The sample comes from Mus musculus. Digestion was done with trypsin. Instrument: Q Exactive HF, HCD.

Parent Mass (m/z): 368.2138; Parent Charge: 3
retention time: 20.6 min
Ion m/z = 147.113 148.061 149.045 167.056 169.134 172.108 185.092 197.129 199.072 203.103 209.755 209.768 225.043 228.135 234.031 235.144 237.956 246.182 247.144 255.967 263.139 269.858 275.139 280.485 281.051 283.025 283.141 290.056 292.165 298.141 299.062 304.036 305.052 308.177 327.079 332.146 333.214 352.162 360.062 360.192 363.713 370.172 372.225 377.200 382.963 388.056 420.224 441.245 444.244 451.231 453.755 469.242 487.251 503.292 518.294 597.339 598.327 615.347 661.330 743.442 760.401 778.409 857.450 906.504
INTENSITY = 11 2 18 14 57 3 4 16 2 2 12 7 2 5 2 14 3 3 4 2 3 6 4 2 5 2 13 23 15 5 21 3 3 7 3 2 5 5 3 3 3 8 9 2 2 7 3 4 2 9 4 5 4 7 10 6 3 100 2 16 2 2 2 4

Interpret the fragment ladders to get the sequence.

A neutral mass of 1101.620 Da follows from the precursor at m/z 368.2138 with charge 3+.

y ions: C-terminus first, starting mass water plus a proton (19.018):
y1 147.113: +128.095 = K
y2 246.182: +99.069 = V
y3 333.214: +87.032 = S
y5 518.294: +185.080 = maybe A + N, or G + Q; order not shown
y6 615.347: +97.053 = P
y7 743.442: +128.095 = K
y8 906.504: +163.062 = Y
From the end of the y ladder to the whole peptide (MH+): 196.12 = maybe P + V; order not shown

The b-ion series, read from the N-terminus, with a start of 1.007 (one proton):
b2 197.129: +196.122 = maybe P + V; order not shown
b3 360.192: +163.063 = Y
b 857.450: +497.258 = a stretch of undetermined residues
From the last b ion to the whole peptide (MH+ - H2O): 227.17 = maybe K + V; order not shown

Partial sequence: [196.122 Da]YKP[185.080 Da]SVK.

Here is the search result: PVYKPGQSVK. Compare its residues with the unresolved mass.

196.122 = PV (calculated 196.121)
185.080 = GQ (calculated 185.080)
Whole peptide: calculated 1101.618 Da, measured 1101.620.

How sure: secure, 99%
Labelled peaks:
m/z 147.113: y1
m/z 246.182: y2
m/z 333.214: y3
m/z 518.294: y5
m/z 615.347: y6
m/z 308.177: y6++
m/z 743.442: y7
m/z 372.225: y7++
m/z 906.504: y8
m/z 453.755: y8++
m/z 503.292: y9++
m/z 197.129: b2
m/z 360.192: b3
m/z 857.450: b8
m/z 444.244: y4-NH3
m/z 597.339: y6-H2O
m/z 363.713: y7-NH3++
m/z 377.200: b7-NH3++
m/z 420.224: b8-H2O++
m/z 169.134: a2
m/z 235.144: int(VY-CO)
m/z 263.139: int(VY)
m/z 283.141: int(PGQ)
m/z 292.165: int(YK)
m/z 370.172: int(PGQS)
m/z 469.242: int(PGQSV)